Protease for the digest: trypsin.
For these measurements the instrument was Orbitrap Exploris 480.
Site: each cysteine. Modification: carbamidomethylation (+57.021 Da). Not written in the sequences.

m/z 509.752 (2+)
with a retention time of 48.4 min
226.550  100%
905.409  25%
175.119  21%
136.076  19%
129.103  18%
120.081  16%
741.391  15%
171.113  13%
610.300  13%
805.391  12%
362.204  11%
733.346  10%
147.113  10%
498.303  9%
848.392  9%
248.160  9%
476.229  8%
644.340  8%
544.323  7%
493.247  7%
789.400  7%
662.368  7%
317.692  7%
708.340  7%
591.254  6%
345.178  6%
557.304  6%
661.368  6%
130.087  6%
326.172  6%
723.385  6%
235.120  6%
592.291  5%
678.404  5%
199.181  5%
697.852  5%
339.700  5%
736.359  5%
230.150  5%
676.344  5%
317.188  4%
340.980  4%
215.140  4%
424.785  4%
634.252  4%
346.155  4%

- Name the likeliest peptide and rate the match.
  LGGSLDWDR
Estimated confidence: secure

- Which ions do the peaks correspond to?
  171.113 b2
175.119 y1
476.229 y3
591.254 y4
848.392 y7
905.409 y8
Another precursor seems to contribute: HPEVFIPSGIM(+15.99)ER (3+, m/z 509.93): b2 235.120, b5 610.300, y6 708.340, b6 723.385, y7 805.391